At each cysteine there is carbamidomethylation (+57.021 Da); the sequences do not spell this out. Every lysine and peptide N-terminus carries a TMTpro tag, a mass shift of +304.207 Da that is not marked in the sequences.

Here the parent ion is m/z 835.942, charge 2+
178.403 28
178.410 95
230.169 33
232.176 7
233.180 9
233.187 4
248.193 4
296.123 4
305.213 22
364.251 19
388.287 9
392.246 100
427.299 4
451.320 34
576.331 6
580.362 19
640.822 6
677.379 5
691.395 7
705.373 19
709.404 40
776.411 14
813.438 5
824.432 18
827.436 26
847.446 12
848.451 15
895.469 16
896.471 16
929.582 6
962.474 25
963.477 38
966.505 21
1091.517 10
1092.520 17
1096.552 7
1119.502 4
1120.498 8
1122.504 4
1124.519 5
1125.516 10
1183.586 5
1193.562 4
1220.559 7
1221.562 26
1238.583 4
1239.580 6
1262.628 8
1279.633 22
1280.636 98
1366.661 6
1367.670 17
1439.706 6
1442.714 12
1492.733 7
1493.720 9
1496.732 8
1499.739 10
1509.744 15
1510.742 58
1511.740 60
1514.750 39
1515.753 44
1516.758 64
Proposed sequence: SPSEAADEEK
Confidence: 99%
Formula: C58[13C]14H117N13[15N]4O27; Theoretical neutral mass: 1669.8656 Da; Share of listed intensity explained: 34%; Bond coverage: 8 of 9; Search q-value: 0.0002; Organism: Homo sapiens; Precursor neutral mass: 1669.869 Da
Assignments: 451.320 (y1) | 580.362 (y2) | 709.404 (y3) | 824.432 (y4) | 895.469 (y5) | 966.505 (y6) | 1279.633 (y9) | 392.246 (b1) | 576.331 (b3) | 705.373 (b4) | 776.411 (b5) | 847.446 (b6) | 962.474 (b7) | 1091.517 (b8) | 1220.559 (b9) | 691.395 (y3-H2O) | 364.251 (a1) | 677.379 (a4) | 305.213 (tag ion) | 896.471 (y5 M+1)

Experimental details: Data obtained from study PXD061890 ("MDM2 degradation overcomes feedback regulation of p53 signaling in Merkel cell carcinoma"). Sample organism: Homo sapiens. The protease here was trypsin. Recorded with HCD fragmentation (instrument: Orbitrap Fusion Lumos).